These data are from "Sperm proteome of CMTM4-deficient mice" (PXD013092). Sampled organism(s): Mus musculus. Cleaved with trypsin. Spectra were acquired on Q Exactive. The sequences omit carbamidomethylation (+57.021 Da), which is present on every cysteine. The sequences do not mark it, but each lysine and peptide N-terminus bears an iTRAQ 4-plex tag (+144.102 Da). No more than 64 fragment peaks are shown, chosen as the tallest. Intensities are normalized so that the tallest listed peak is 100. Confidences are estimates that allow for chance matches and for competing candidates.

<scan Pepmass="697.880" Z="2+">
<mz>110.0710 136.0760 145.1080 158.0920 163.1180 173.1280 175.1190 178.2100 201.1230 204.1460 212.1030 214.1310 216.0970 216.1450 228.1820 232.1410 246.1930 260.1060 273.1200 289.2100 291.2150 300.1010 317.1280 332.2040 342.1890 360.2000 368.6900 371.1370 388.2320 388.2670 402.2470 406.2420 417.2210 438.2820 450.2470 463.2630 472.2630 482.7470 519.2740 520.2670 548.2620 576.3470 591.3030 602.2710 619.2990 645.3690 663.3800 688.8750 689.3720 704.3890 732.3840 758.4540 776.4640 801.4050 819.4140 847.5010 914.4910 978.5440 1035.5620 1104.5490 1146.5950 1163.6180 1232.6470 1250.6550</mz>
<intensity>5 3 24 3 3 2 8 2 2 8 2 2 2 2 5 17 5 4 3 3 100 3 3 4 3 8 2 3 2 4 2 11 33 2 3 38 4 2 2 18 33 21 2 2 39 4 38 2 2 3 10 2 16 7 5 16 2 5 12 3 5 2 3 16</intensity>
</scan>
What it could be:
* SQGMALSLGDK, 99%
Formula: C53[13C]6H103N15[15N]2O19S; Intensity explained: 85%; Protein: Coatomer subunit beta (Copb1, Q9JIF7); Neutral mass: 1393.745 Da; Order not fixed by the main ion series: none
Matched peaks:
291.2150 y1+
406.2420 y2+
463.2630 y3+
576.3470 y4+
663.3800 y5+
776.4640 y6+
847.5010 y7+
978.5440 y8+
1035.5620 y9+
1163.6180 y10+
232.1410 b1+
360.2000 b2+
417.2210 b3+
548.2620 b4+
619.2990 b5+
732.3840 b6+
819.4140 b7+
1104.5490 b10+
388.2320 y2-H2O+
645.3690 y5-H2O+
758.4540 y6-H2O+
1146.5950 y10-NH3+
342.1890 b2-H2O+
602.2710 b5-NH3+
801.4050 b7-H2O+
914.4910 b8-H2O+
204.1460 a1+
332.2040 a2+
520.2670 a4+
591.3030 a5+
704.3890 a6+
688.8750 prec-H2O++
689.3720 prec-NH3++
173.1280 int. LS-CO
201.1230 int. LS
260.1060 int. GMA
317.1280 int. QGM
145.1080 intact tag